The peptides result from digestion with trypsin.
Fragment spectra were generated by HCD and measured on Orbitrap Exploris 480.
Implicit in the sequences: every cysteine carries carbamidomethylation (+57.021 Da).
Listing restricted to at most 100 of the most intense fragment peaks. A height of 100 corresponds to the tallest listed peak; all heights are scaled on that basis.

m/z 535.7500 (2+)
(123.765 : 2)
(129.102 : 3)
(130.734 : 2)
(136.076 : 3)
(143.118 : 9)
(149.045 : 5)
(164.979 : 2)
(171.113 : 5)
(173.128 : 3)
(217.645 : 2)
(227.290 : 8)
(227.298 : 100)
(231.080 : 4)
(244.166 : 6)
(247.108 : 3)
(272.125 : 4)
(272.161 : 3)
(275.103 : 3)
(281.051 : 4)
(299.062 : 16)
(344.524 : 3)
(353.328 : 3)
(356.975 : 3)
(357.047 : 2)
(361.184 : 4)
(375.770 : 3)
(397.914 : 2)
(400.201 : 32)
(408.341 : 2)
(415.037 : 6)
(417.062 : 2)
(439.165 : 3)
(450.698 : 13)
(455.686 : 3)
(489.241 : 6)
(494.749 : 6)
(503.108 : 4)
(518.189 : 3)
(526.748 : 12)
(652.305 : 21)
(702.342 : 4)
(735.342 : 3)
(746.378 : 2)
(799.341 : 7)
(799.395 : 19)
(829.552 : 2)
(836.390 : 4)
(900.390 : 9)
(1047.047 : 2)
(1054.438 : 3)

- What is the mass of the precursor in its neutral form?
  1069.485 Da, found by subtracting 1.00728 from the m/z and multiplying the difference by 2.

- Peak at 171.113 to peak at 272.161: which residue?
  Observed 101.048, residue mass 101.048, matched to threonine (T).

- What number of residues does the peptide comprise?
  9 residues.

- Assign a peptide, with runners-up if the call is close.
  {"GLTM(+15.99)YQGER": "high"}

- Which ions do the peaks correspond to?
  136.08,imm(Y)
143.12,a(2)
171.11,b(2)
244.17,a(3)
272.16,b(3)
361.18,y(3)
439.17,int M(+15.99)YQ
450.70,y(7)(2+)
489.24,y(4)
526.75,precursor-18(2+)
652.31,y(5)
735.34,y(6)-64
799.34,y(6)
836.39,y(7)-64
900.39,y(7)

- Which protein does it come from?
  Hephaestin (HEPH, Q9BQS7), residues 977 to 985.

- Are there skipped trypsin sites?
  None present.

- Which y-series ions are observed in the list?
  y3, y4, y5, y6 and y7.